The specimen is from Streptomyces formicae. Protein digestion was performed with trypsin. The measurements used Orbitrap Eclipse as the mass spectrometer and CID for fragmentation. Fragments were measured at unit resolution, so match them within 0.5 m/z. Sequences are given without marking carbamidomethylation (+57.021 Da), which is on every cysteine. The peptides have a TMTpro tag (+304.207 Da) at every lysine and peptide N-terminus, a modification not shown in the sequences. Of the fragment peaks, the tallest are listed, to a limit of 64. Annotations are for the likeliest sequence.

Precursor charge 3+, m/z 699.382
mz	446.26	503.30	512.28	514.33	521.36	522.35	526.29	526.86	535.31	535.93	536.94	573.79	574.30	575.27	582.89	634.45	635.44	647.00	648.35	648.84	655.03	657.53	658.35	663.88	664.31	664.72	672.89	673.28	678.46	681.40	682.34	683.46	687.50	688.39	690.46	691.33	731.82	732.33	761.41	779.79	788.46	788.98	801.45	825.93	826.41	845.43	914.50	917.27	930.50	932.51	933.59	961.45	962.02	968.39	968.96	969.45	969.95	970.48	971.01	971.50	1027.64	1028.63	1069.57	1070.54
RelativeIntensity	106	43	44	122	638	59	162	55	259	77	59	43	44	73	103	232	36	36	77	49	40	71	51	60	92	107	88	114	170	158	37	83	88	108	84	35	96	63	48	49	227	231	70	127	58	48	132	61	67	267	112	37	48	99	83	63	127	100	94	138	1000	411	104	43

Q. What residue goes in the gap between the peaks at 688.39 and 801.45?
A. Delta = 113.06; match: leucine or isoleucine (L/I) (residue mass 113.08).

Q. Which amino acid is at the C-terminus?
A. Arginine, symbol R.

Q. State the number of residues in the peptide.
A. 17 amino acid residues.

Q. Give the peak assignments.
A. y4 (446.26), y6 (688.39), y7 (801.45), y8 (930.50), y9 (1027.64), y9 2+ (514.33), y10 2+ (582.89), y12 2+ (655.03), y13 2+ (683.46), y14 2+ (731.82), b2 (521.36), b3 (634.45), b6 (845.43), b7 (932.51), b8 (1069.57), b8 2+ (535.31), b10 2+ (648.35), b12 2+ (761.41), b13 2+ (825.93), b2-H2O (503.30), b7-H2O (914.50), b8-H2O 2+ or y15 3+ (526.29), b5 or y15 2+ (788.46), b2 isotope (522.35), b3 isotope (635.44), b7 isotope (933.59), y9 isotope (1028.63), b8 isotope (1070.54)

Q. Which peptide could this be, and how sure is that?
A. TDLPGGSHPEILESLAR [0.99]

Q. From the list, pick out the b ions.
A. b2, b3, b6, b7, b8, b10, b12 and b13.